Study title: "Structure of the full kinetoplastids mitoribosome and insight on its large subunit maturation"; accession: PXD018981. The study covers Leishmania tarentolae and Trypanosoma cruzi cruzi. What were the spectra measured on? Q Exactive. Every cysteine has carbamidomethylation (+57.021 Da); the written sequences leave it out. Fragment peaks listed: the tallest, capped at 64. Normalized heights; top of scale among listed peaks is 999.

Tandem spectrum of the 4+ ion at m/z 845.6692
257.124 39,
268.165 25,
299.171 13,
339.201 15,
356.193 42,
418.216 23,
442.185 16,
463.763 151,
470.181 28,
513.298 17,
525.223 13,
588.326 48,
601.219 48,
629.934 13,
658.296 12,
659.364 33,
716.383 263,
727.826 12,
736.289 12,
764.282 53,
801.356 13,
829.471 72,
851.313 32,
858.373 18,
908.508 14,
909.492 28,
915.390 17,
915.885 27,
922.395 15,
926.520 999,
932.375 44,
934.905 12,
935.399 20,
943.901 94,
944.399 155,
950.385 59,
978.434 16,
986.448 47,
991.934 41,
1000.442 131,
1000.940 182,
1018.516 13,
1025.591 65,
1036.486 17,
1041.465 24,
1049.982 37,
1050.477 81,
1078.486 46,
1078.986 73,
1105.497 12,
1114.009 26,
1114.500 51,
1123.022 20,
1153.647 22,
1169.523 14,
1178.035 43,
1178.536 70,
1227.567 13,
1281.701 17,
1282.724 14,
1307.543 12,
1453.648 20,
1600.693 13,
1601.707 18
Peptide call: GSMHM(ox)YSVK(ac)NNFFGGNGIVGAQVPIGAGLGWR [weak] / (ac)-GSMHM(ox)YSVKNNFFGGNGIVGAQVPIGAGLGWR [very weak] / GSM(ox)HMYSVK(ac)NNFFGGNGIVGAQVPIGAGLGWR [very weak]
Observed mass: 3378.648 Da
Identified fragments, assuming the first:
926.520: y9
716.383: y7
1000.940: b18 2+ M+1
944.399: b17 2+ M+1
463.763: y9 2+
1000.442: b18 2+
943.901: b17 2+
1050.477: b19 2+ M+1
1078.986: b20 2+ M+1
829.471: y8
1178.536: b22 2+ M+1
1025.591: y10
1114.500: b21 2+ M+1
588.326: y5
1078.486: b20 2+
1178.035: b22 2+
356.193: VGAQ internal
991.934: b18-NH3 2+
257.124: GAQ internal
1049.982: b19 2+
659.364: y6
909.492: y9-NH3
915.885: b16 2+ M+1
1114.009: b21 2+
268.165: PIG internal
1041.465: b19-NH3 2+
418.216: y3
1153.647: y11
935.399: b17-NH3 2+
1601.707: b13
858.373: b15 2+
1281.701: y13
915.390: b16 2+
513.298: y10 2+
339.201: PIGA internal
1282.724: y13 M+1
1169.523: b22-NH3 2+
1227.567: b23 2+
801.356: b13 2+
299.171: AQV internal
1105.497: b21-NH3 2+
1307.543: b11
934.905: b17-H2O 2+